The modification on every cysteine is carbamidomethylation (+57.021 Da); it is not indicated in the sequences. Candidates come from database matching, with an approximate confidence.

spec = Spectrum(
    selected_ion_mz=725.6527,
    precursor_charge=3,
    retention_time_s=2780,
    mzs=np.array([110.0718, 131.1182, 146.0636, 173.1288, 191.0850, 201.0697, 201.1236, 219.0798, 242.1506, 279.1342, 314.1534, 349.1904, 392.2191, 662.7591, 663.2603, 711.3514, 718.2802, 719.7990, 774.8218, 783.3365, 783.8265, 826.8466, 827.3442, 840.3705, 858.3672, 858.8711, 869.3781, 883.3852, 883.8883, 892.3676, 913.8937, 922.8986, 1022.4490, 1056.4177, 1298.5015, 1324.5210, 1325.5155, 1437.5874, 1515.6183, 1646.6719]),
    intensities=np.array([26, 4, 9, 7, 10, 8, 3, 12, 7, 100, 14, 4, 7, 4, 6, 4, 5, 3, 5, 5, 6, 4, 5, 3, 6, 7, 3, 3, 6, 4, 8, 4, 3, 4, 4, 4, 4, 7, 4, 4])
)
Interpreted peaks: imm. H (110.0718), internal SL-CO (173.1288), a2 (191.0850), b2-H2O (201.0697), internal SL (201.1236), b2 (219.0798), internal LQ (242.1506), y2 (279.1342), b3-H2O (314.1534), y3 (392.2191), y14++ (858.3672), y14++ isotope (858.8711), b15++ (892.3676), y17++ (1022.4490), b13 (1515.6183), b14 (1646.6719)
Candidates, best first:
1. MSLQTDEDEHSIEMHLPY | highly likely
PTMs: none; Monoisotopic mass: 2173.9296 Da; Explained intensity: 66%; Protein match: Protein MEMO1 (MEMO1, Q9Y316); Protein's organism: Homo sapiens

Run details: Sample origin: Homo sapiens. Fragmentation = HCD.